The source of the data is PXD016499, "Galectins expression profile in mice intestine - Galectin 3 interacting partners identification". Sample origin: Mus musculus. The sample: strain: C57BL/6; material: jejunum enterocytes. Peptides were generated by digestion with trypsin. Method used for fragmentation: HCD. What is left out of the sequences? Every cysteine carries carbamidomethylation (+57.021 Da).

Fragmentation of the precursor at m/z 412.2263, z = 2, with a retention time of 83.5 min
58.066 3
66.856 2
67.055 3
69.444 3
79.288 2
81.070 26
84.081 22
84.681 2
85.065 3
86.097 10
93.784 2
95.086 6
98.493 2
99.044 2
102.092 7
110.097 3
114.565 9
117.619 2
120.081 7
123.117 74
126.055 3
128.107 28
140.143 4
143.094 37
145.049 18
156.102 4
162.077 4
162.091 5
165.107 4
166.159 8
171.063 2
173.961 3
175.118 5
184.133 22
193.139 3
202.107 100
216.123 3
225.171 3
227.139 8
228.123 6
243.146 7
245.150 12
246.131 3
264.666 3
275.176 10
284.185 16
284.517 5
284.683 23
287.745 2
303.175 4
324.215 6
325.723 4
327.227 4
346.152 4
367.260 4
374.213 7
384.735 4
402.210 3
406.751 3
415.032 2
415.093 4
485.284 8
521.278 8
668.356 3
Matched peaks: a(1) 128.107; a(2) 275.176; immonium L/I 86.097; b(4) 521.278; immonium F 120.081; y(4) 374.213; y(1) 175.118; b(2) 303.175; b(1) 156.102; y(6) 668.356
Sequences that fit:
  (ac)-LFFAGAR (prob. 40%)
Precursor neutral mass: 822.438 Da